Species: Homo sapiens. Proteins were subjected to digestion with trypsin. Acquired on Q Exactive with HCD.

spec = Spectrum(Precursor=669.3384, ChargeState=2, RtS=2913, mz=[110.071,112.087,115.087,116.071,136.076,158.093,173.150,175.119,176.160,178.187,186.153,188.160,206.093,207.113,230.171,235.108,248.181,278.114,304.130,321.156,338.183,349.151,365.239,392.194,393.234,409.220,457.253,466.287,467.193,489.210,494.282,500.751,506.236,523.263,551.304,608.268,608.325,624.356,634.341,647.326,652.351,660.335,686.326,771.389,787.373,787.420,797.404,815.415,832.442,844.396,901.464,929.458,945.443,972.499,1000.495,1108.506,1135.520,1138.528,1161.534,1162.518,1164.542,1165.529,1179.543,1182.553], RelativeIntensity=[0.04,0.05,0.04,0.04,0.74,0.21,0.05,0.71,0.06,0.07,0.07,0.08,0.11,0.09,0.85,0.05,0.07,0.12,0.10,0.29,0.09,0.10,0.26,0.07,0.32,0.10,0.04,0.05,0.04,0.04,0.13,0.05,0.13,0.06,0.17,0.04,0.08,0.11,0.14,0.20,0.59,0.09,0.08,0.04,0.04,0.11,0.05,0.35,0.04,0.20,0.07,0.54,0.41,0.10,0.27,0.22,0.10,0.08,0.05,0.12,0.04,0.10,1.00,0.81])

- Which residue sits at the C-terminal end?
  Residue: arginine (R).

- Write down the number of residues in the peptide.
  It contains 9 residues.

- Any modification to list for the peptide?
  Yes: a TMT 6/10/11-plex tag on the N-terminus.

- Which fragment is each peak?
  175.119: y1, 338.183: y2, 409.220: y3, 523.263: y4, 686.326: y5, 787.373: y6, 844.396: y7, 945.443: y8, 393.234: b1, 494.282: b2, 551.304: b3, 652.351: b4, 815.415: b5, 929.458: b6, 1000.495: b7, 158.093: y1-NH3, 321.156: y2-NH3, 392.194: y3-NH3, 506.236: y4-NH3, 634.341: b4-H2O, 797.404: b5-H2O, 365.239: a1, 466.287: a2, 624.356: a4, 787.420: a5, 901.464: a6, 972.499: a7, 660.335: precursor-H2O 2+, 207.113: int. AY-CO, 235.108: int. AY, 278.114: int. YN, 349.151: int. YNA, 112.087: R-NH3 immonium, 136.076: Y immonium, 230.171: whole tag

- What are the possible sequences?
  (tmt)-YTGTYNAYR
Confidence: 0.99

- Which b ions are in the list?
  b1, b2, b3, b4, b5, b6 and b7.

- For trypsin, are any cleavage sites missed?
  The peptide contains none.